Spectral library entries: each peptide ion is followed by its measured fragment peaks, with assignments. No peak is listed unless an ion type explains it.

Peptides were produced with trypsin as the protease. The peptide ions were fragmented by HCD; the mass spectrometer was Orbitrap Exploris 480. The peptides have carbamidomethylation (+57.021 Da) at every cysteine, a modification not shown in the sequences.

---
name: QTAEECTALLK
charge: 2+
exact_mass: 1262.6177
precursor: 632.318
mz: [129.102, 130.086, 133.043, 147.112, 202.118, 212.103, 213.085, 230.108, 260.194, 623.309, 705.395, 834.430, 873.333, 963.479, 986.427, 1034.513]
relInt: [100, 17, 4, 34, 4, 7, 6, 5, 10, 13, 8, 11, 7, 7, 6, 11]
annotation: ["y1-18", "y1-17", "Imm-C(cam)", "y1", "a2", "b2-18", "b2-17", "b2", "y2", "precursor-18(2+)", "y6", "y7", "b8-18", "y8", "b9-18", "y9"]
Chance of being right: 99%

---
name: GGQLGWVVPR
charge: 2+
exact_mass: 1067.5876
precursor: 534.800
mz: [115.049, 158.091, 159.091, 175.118, 243.107, 255.143, 272.169, 371.234, 470.303, 656.386, 713.404, 826.478]
relInt: [24, 14, 70, 100, 33, 22, 39, 17, 19, 24, 80, 28]
annotation: ["b2", "y1-17", "Imm-W", "y1", "b3", "y2-17", "y2", "y3", "y4", "y5", "y6", "y7"]
Chance of being right: 99%